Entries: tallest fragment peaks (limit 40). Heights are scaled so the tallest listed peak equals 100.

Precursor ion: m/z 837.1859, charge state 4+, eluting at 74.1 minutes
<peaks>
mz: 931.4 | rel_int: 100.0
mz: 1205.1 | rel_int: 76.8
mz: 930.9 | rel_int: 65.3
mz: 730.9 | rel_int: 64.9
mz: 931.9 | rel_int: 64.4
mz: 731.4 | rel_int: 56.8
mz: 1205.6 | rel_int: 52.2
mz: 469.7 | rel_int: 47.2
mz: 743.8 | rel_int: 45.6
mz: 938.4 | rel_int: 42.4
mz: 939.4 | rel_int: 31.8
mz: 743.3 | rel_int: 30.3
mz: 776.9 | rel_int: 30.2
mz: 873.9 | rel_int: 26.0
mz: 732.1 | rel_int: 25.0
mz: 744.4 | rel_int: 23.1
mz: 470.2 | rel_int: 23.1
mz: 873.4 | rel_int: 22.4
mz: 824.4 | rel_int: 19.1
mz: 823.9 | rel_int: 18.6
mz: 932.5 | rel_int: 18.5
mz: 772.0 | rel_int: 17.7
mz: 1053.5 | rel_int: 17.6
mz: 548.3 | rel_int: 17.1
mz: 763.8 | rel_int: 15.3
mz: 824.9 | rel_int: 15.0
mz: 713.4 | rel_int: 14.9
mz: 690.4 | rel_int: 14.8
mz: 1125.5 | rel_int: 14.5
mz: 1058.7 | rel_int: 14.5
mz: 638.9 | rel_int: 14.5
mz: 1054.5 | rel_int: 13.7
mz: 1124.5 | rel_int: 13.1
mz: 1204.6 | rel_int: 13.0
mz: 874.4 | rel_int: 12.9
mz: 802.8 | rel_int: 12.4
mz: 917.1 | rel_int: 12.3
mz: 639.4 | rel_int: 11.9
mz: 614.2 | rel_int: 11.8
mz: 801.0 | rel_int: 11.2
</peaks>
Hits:
1. (tmtpro)-K(tmtpro)PTPEDLAWVDPTYADPQVC(cam)HAAR	almost certain
Formula: C137[13C]14H231N35[15N]4O44S | Explained intensity: 47% | Bonds covered: 10 of 23 | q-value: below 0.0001 | Protein match: Peptidase C39-like domain-containing protein (KY5_1182c, A0A291Q361) | Taxon: Streptomyces formicae | Residues the ladder does not order: K1-D6, L7-A8, P12-Y14, P17-Q18, C20-R24
Annotated peaks: 614.2 y5 | 713.4 y6 | 938.4 y8 | 469.7 y8++ | 1053.5 y9 | 1124.5 y10 | 743.8 y13++ | 801.0 y14++ | 638.9 b6++ | 730.9 b8++ | 823.9 b9++ | 873.4 b10++ | 931.4 b11++ | 1205.1 b16++ | 939.4 y8 13C | 1054.5 y9 13C

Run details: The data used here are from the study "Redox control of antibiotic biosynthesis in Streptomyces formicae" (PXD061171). The specimen is from Streptomyces formicae. Sample conditions: material: whole-cell biomass; medium: SFM agar; time: 5 days growth. The proteins had been digested by trypsin. The spectra come from Orbitrap Eclipse, and fragmentation was by CID. MS2 resolution: low (0.5 m/z tolerance).